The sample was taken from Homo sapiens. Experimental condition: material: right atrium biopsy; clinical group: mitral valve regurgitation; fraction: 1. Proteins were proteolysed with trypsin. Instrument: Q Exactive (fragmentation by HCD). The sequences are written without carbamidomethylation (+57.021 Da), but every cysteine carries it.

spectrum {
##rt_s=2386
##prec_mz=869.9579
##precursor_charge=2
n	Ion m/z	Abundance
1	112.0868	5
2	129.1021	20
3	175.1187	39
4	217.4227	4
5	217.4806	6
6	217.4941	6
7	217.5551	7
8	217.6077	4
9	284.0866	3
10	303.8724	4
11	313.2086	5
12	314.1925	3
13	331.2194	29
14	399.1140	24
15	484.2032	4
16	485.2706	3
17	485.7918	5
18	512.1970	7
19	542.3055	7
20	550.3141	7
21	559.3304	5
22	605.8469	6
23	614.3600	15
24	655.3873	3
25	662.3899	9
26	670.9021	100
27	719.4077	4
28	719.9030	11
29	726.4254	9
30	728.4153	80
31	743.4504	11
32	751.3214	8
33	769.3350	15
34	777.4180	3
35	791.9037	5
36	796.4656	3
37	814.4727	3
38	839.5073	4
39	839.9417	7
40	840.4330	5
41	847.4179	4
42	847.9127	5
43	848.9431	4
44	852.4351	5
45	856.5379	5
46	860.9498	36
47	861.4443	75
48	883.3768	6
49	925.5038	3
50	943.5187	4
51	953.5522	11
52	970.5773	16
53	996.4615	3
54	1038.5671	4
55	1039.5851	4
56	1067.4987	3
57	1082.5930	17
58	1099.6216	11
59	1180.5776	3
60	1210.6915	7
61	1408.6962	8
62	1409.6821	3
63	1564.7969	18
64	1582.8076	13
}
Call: AN(-17.03)DDLKENIAIVERR (prob. 0.60)
Neutral mass: 1737.901 Da
Fragment annotation:
m/z 175.1187: y1 +R
m/z 331.2194: y2 +R
m/z 559.3304: y4 +VE
m/z 743.4504: y6 +AI
m/z 856.5379: y7 +I
m/z 970.5773: y8 +N
m/z 485.7918: y8 2+
m/z 1099.6216: y9 +E
m/z 550.3141: y9 2+
m/z 614.3600: y10 2+ +K
m/z 670.9021: y11 2+ +L
m/z 728.4153: y12 2+ +D
m/z 284.0866: b3 +AN(-17.03)D
m/z 399.1140: b4 +D
m/z 512.1970: b5 +L
m/z 769.3350: b7 +KE
m/z 883.3768: b8 +N
m/z 996.4615: b9 +I
m/z 1067.4987: b10 +A
m/z 1180.5776: b11 +I
m/z 1408.6962: b13 +VE
m/z 1564.7969: b14 +R
m/z 313.2086: y2-H2O
m/z 314.1925: y2-NH3
m/z 542.3055: y4-NH3
m/z 655.3873: y5-NH3
m/z 726.4254: y6-NH3
m/z 839.5073: y7-NH3
m/z 953.5522: y8-NH3
m/z 1082.5930: y9-NH3
m/z 1210.6915: y10-NH3
m/z 605.8469: y10-NH3 2+
m/z 662.3899: y11-NH3 2+
m/z 719.4077: y12-H2O 2+
m/z 719.9030: y12-NH3 2+
m/z 777.4180: y13-NH3 2+
m/z 751.3214: b7-H2O
m/z 484.2032: a5
m/z 860.9498: precursor-H2O 2+
m/z 861.4443: precursor-NH3 2+
m/z 485.2706: int. LKEN
m/z 112.0868: imm R-NH3